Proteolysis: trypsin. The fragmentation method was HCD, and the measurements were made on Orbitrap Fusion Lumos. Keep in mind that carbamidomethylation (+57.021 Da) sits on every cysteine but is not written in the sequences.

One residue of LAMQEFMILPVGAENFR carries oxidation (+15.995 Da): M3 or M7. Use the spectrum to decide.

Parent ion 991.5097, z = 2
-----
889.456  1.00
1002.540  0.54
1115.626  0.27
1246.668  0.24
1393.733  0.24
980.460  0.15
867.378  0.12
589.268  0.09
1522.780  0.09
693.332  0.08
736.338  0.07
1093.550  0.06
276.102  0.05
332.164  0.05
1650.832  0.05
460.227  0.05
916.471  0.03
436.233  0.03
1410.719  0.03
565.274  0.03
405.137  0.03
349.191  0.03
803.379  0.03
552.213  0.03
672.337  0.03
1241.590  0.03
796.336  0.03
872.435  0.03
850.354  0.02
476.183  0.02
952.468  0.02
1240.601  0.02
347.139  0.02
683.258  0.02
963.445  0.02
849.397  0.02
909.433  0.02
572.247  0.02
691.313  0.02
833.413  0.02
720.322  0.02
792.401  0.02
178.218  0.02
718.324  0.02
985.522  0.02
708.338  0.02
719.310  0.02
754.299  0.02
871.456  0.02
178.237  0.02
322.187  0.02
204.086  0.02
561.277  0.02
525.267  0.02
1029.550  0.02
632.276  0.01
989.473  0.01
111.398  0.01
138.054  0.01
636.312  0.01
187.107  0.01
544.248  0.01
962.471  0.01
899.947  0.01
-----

The modification is on M3: LAM(+15.99)QEFMILPVGAENFR. M3 accounts for b5+ at 589.268, y11+ at 1246.668 and y12+ at 1393.733, which M7 cannot do.

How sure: good
Labelled peaks:
889.456  y8+
1002.540  y9+
1115.626  y10+
1246.668  y11+
1393.733  y12+
980.460  b8+
867.378  b7+
589.268  b5+
1522.780  y13+
693.332  y6+
736.338  b6+
1093.550  b9+
276.102  int M(+15.99)Q
332.164  b3+
1650.832  y14+
460.227  b4+
436.233  y3+
565.274  y4+
803.379  b7-CH4SO+
552.213  int M(+15.99)QEF
672.337  b6-CH4SO+
872.435  y8-NH3+
850.354  b7-NH3+
476.183  int AM(+15.99)QE
952.468  a8+
347.139  int AM(+15.99)Q
963.445  b8-NH3+
572.247  b5-NH3+
792.401  y7+
718.324  b6-H2O+
985.522  y9-NH3+
708.338  a6+
719.310  b6-NH3+
871.456  y8-H2O+
322.187  y2+
525.267  b5-CH4SO+
1029.550  b9-CH4SO+
636.312  y5+